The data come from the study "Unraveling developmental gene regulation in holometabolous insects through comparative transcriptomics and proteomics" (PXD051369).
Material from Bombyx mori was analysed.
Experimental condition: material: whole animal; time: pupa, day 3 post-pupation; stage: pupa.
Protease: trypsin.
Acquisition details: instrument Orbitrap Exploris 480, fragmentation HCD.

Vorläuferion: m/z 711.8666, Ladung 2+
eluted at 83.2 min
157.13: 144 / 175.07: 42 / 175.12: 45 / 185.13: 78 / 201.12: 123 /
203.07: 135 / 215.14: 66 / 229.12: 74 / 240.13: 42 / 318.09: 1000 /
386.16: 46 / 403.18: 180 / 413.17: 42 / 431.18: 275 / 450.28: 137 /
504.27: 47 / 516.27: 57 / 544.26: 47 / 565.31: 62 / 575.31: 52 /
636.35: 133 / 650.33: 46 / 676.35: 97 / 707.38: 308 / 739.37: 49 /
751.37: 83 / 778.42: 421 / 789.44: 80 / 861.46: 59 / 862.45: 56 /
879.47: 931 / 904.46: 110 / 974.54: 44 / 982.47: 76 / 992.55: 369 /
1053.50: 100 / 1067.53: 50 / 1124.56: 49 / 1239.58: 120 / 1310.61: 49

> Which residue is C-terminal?
The residue is lysine (K).

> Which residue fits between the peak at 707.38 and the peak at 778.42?
The spacing of 71.04 matches alanine (A), whose residue mass is 71.04.

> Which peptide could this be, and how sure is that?
SDDLLTAAADRFK (secure)

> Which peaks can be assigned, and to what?
| m/z | ion |
|---|---|
| 175.07 | a2 |
| 201.12 | internal DL-CO |
| 203.07 | b2 |
| 215.14 | internal LT |
| 229.12 | internal DL |
| 318.09 | b3 |
| 403.18 | a4 |
| 413.17 | b4-H2O |
| 431.18 | b4 |
| 450.28 | y3 |
| 516.27 | a5 |
| 544.26 | b5 |
| 565.31 | y4 |
| 636.35 | y5 |
| 707.38 | y6 |
| 778.42 | y7 |
| 861.46 | y8-H2O |
| 862.45 | y8-NH3 |
| 879.47 | y8 |
| 974.54 | y9-H2O |
| 992.55 | y9 |
Probably co-isolated: LADGYDLTAELDK (2+, m/z 712.35): b2 185.13, y4 504.27, y5 575.31, y6 676.35, y7 789.44, y8 904.46, y9 1067.53, y10 1124.56, y11 1239.58, y12 1310.61